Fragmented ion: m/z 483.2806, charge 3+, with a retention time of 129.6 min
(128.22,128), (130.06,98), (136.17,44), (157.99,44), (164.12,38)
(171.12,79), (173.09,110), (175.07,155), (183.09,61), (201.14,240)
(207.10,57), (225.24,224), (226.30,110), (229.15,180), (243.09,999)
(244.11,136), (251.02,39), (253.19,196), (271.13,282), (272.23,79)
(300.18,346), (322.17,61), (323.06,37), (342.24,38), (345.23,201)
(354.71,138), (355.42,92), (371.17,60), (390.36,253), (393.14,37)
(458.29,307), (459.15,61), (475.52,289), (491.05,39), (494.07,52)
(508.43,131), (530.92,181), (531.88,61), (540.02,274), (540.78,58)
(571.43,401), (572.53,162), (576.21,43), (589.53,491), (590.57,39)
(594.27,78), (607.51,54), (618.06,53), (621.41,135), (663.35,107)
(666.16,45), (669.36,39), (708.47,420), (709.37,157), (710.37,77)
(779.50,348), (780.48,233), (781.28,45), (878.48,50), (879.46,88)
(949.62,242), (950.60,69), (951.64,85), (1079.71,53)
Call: (+42.01)-DLVEAVAHILGIR, likely
What each peak is:
mz,ion
130.06,a1
157.99,b1
173.09,y3++
175.07,y1
243.09,a2
253.19,b2-H2O
271.13,b2
342.24,a3
345.23,y3
354.71,y6++
390.36,y7++
458.29,y4
459.15,y4 13C
475.52,y9++
530.92,y10-H2O++
540.02,y10++
571.43,y5
572.53,y5 13C
589.53,y11++
669.36,b6
708.47,y6
709.37,y6 13C
779.50,y7
878.48,y8
949.62,y9
950.60,y9 13C

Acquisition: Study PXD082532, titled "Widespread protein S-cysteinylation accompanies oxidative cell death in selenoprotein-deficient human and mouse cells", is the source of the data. Organisms in this study: Homo sapiens and Mus musculus. The study asks whether disrupting selenocysteine metabolism upstream of GPX4 drives oxidative cell death, measuring protein S-cysteinylation. PSTK-knockout human HT-1080 cells and Txnrd1-knockout mouse Pfa1 cells were treated with or without buthionine sulfoximine to deplete glutathione, in the presence of liproxstatin-1, and cysteinylated, NEM-capped and unmodified cysteines were quantified in the same run. Recorded for this sample: extract: in-gel tryptic digest. Cleavage enzyme: trypsin. How were the spectra acquired? On Orbitrap Fusion Lumos, using HCD. Fragment masses are of low resolution, good to about 0.5 m/z.